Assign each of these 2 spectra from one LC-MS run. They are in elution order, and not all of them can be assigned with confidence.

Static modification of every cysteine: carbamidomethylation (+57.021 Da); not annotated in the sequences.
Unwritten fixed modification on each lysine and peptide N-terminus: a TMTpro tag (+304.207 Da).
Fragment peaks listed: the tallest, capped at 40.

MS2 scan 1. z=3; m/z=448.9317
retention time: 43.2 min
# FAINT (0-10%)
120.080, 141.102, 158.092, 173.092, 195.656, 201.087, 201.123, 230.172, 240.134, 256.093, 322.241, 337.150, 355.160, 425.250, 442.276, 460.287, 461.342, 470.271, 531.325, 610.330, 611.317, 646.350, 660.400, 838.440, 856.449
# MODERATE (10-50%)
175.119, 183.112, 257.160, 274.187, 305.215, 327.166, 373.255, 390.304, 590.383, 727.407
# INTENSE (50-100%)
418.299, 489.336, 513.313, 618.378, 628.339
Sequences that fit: not identified

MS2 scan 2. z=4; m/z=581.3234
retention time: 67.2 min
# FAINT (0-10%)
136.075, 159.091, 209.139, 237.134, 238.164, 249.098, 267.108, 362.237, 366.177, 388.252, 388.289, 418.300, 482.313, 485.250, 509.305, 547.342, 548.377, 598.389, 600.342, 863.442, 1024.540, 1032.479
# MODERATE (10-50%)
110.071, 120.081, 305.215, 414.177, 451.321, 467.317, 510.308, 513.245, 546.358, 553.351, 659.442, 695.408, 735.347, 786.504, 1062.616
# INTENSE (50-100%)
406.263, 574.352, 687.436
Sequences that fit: {"TPALVFEHVNNTD[Dehydrated]FK": 0.80, "TPALVFEHVNNT[Dehydrated]DFK": 0.10}
The site of the modification is ambiguous.
Peak labels, assuming the first:
b3+ 574.35
b4+ 687.44
b1+ 406.26
imm. F 120.08
imm. H 110.07
y1+ 451.32
int FEH 414.18
y3+ 695.41
int VFEH 513.25
a3+ 546.36
b5+ 786.50
whole tag 305.22
b7+ 1062.62
a4+ 659.44
int EH 267.11
int HV 237.13
b8++ 600.34
y6+ 1024.54
int HV-CO 209.14
int EH-H2O 249.10
y2+ 598.39
int EHV 366.18

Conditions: The sample analysed here came from Homo sapiens. Recorded for this sample: material: cells. Peptides were generated by digestion with trypsin. Fragmented using HCD.